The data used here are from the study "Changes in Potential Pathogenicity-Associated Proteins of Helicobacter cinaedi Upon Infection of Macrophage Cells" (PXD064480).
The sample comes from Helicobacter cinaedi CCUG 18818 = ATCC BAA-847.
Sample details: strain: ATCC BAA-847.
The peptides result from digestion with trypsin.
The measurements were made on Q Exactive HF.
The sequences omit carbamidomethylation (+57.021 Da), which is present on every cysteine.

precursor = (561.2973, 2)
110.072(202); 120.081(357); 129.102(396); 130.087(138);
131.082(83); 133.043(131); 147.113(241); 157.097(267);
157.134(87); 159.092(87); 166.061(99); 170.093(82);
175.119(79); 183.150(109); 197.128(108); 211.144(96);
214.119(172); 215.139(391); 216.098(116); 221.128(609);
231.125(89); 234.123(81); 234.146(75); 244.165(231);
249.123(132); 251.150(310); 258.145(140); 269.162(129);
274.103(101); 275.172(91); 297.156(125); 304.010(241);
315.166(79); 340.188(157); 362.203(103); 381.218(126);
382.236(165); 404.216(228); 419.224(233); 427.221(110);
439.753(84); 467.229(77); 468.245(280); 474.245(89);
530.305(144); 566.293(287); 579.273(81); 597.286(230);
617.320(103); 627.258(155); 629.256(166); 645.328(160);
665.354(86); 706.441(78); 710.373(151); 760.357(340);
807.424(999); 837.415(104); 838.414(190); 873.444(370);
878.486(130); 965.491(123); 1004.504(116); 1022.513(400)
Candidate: VGGTPLESFSK
Est. probability: 0.99
PTMs: none
Elemental formula: C50H80N12O17
Calculated mass: 1120.5764 Da
Mass error: +3.2 ppm
Backbone bonds with an ion: 9 of 10
Organism: Helicobacter cinaedi
Ions assigned: 120.081 immonium F, 129.102 a2, 130.087 y1-17, 147.113 y1, 157.097 b2, 214.119 b3, 216.098 internal-GGT, 234.146 y2, 297.156 b4-18, 315.166 b4, 340.188 internal-PLE, 404.216 y7(2+), 427.221 internal-PLES, 468.245 y4, 474.245 y9-18(2+), 579.273 y5-18, 597.286 y5, 710.373 y6, 807.424 y7, 965.491 y9, 1004.504 y10-18, 1022.513 y10
Probably co-isolated: IHSECLTGDVFGSQK [z=3] - 251.150 b2, 275.172 y2, 362.203 y3, 419.224 y4, 566.293 y5, 627.258 b5, 837.415 y8